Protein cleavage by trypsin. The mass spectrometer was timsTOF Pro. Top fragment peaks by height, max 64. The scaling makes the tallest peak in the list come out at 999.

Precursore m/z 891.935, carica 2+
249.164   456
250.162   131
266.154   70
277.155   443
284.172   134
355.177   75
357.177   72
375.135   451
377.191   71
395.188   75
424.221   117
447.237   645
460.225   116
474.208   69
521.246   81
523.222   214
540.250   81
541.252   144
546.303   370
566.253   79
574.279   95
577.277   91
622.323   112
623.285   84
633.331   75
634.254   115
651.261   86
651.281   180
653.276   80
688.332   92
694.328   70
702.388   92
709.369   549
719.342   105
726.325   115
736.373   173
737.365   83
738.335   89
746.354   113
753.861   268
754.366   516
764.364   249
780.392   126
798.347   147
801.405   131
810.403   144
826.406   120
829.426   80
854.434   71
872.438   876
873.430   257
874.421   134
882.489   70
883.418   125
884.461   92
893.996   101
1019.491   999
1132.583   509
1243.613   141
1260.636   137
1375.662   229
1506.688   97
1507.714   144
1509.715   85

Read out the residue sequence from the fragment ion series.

Neutral mass 1781.855 Da (precursor m/z 891.935, 2+).

y ladder, starting at 19.018 for water plus a proton, read from the C-terminus:
y2 284.172: +265.154 = possibly H + K
y3 447.237: +163.065 = Y
y4 546.303: +99.066 = V
y5 709.369: +163.066 = Y
y6 872.438: +163.069 = Y
y7 1019.491: +147.053 = F
y8 1132.583: +113.092 = L/I
y9 1260.636: +128.053 = Q
y10 1375.662: +115.026 = D
y11 1506.688: +131.026 = M
MH+ - last y ion: 276.17 = a stretch that the mass alone does not identify

From the N-terminus, the b series, with one proton (1.007) as its origin:
b2 277.155: +276.148 = possibly L/I + Y
b4 523.222: +246.067 = possibly D + M
b5 651.281: +128.059 = Q
b6 764.364: +113.083 = L/I

Result: [276.148 Da]MDQLFYYVY[265.154 Da], incomplete where a mass is shown. Each L may be isoleucine.

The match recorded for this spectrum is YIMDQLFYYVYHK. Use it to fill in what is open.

YI accounts for the 276.148 gap (calc. 276.147).
HK accounts for the 265.154 gap (calc. 265.154).
Whole peptide: calculated 1781.849 Da, measured 1781.855.

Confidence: 99%
Marked peaks:
ion	m/z
a2+	249.16
b2+	277.16
y2+	284.17
internal DQL	357.18
internal MDQ	375.14
internal LFY	424.22
y3+	447.24
b4+	523.22
y4+	546.30
y9-NH3++	622.32
a5+	623.29
b5-NH3+	634.25
b5+	651.28
y10++	688.33
y5+	709.37
a6+	736.37
b6-H2O+	746.35
y11++	753.86
b6+	764.36
y12-H2O++	801.41
y12++	810.40
y6+	872.44
precursor-NH3++	883.42
y7+	1019.49
y8+	1132.58
y9-NH3+	1243.61
y9+	1260.64
y10+	1375.66
y11+	1506.69